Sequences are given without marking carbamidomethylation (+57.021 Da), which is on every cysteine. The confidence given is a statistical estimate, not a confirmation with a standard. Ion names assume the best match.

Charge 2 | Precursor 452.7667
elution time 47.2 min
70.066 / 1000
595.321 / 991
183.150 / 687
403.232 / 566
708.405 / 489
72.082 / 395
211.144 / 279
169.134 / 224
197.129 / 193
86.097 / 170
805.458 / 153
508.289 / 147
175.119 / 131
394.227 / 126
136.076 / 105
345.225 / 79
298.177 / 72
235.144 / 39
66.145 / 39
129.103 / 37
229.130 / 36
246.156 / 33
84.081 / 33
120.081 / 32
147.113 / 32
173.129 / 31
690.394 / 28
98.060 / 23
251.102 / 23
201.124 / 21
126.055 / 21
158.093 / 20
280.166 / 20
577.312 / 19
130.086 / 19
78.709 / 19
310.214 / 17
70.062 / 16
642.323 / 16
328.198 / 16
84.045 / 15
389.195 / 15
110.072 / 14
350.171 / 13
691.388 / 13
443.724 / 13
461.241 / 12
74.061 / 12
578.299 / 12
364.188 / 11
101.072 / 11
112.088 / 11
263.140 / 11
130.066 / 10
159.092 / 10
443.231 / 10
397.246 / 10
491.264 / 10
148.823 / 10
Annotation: 70.066: imm(P) | 72.082: imm(V) | 86.097: imm(L/I) | 112.088: imm(R-NH3) | 136.076: imm(Y) | 158.093: y1-NH3 | 169.134: a2 | 173.129: internal-LS-CO | 175.119: y1 | 183.150: internal-PL-CO | 197.129: b2 | 201.124: internal-LS | 211.144: internal-PL | 229.130: y2-NH3 | 235.144: internal-YV-CO | 246.156: y2 | 251.102: internal-SY | 263.140: internal-YV | 280.166: internal-PLS-H2O | 298.177: internal-PLS | 310.214: b3 | 328.198: y3-NH3 | 345.225: y3 | 350.171: internal-SYV | 364.188: internal-LSY | 394.227: y7-H2O 2+ | 397.246: b4 | 403.232: y7 2+ | 461.241: internal-PLSY | 491.264: y4-NH3 | 508.289: y4 | 577.312: y5-H2O | 578.299: y5-NH3 | 595.321: y5 | 690.394: y6-H2O | 708.405: y6 | 805.458: y7
Proposed peptide: VPLSYVAR 99%
Monoisotopic mass: 903.5178 Da
Backbone bonds with an ion: 7 of 7
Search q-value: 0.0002

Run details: Organism: Segatella baroniae B14. Sample details: strain: B14; material: cells; medium: M2-B. Proteins were cut into peptides with trypsin. Recorded with HCD fragmentation (instrument: Q Exactive HF).